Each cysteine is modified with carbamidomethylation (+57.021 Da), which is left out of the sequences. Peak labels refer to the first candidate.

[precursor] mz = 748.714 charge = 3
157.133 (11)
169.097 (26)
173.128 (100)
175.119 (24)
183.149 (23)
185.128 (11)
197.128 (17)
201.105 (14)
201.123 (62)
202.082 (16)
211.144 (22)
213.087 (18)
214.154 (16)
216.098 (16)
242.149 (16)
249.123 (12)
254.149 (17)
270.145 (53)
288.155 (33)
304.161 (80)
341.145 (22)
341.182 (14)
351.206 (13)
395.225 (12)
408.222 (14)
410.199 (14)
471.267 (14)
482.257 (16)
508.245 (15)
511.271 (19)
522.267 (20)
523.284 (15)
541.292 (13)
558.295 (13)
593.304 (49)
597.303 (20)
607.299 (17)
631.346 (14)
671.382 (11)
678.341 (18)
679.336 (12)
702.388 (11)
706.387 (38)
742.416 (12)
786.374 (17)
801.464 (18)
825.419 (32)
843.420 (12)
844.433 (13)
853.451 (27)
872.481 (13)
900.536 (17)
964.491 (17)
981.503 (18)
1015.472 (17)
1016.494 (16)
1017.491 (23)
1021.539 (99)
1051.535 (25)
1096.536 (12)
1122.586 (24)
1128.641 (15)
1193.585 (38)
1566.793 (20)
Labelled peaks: 593.304 y6; 706.387 y7; 1193.585 y11; 853.451 y8; 169.097 b2; 1051.535 b10; 341.145 int(PDQ); 522.267 y5; 597.303 y11++; 1566.793 y14; 981.503 y9; 678.341 b7; 607.299 int(PMLGAH); 964.491 y9-NH3; 242.149 int(LGA); 408.222 y4; 351.206 y3; 1096.536 y10; 843.420 y15-H2O++
Proposed peptide: APMLGAHPLYPDQFIANGGFK 99%
Bonds covered: 11 of 20
Organism: Ruegeria pomeroyi
Probably co-isolated: SLSLSALGDNYTPVGHVLDER (3+, m/z 748.38): 175.119 y1; 201.123 b2; 288.155 b3; 304.161 y2; 825.419 y7; 1021.539 y9; 1122.586 y10

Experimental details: Species listed for the study: Alteromonas macleodii and Ruegeria pomeroyi DSS-3. Experimental condition: strain: DSS-3; material: cells; medium: acetate. Proteins were subjected to digestion with trypsin. Instrument: Orbitrap Fusion.